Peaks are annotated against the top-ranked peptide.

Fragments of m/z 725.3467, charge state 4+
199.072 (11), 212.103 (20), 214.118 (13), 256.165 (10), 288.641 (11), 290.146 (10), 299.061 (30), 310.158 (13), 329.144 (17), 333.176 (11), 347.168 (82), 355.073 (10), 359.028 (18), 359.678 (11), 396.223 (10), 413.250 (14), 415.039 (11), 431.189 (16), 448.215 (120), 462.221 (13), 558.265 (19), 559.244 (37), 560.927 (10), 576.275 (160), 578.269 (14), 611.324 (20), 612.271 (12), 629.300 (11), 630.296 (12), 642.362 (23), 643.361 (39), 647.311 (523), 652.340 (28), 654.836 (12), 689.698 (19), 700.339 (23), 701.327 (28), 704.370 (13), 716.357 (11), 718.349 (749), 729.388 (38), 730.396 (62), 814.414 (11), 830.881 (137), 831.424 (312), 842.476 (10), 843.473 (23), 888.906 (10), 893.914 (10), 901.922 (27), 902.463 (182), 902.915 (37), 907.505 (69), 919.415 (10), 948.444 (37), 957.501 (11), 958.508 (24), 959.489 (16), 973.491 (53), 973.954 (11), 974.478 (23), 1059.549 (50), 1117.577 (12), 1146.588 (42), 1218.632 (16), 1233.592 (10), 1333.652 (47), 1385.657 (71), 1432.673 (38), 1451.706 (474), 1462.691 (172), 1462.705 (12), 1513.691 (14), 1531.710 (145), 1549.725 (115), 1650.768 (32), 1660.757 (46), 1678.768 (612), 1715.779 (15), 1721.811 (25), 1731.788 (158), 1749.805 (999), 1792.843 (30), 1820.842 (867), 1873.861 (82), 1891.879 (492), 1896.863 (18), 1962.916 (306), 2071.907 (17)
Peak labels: {"y7": 718.349, "y6": 647.311, "y8": 831.424, "y9": 902.463, "y5": 576.275, "y4": 448.215, "y3": 347.168, "y5-NH3": 559.244, "y18++": 902.915, "y7-NH3": 701.327, "y7-H2O": 700.339, "y5-H2O": 558.265, "y4-NH3": 431.189, "internal AAA": 214.118, "y7++": 359.678, "y5++": 288.641, "y8-NH3": 814.414, "y2": 290.146, "internal AAI": 256.165, "b16-NH3++": 919.415, "y18-H2O++": 893.914}
Plausible peptides:
1) [Carbamidomethyl]-LAQMQQLSHQTDESEAAAAIAAQTGDR - 15%
2) LAQM[Carbamidomethyl]QQLSHQTDESEAAAAIAAQTGDR - 10%
The doubt is over which residue is modified.

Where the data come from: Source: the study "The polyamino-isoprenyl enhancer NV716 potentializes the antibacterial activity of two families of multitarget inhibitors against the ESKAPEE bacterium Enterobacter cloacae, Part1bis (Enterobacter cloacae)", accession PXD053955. The sample material stems from Enterobacter cloacae. Recorded for this sample: strain: ATCC 23355; material: cell lysate; extract: streptavidin enrichment of click-labelled proteins. The protease used was trypsin. The peptides were measured on Q Exactive Plus. Fragment peaks have been charge-reduced to 1+ wherever their charge could be determined.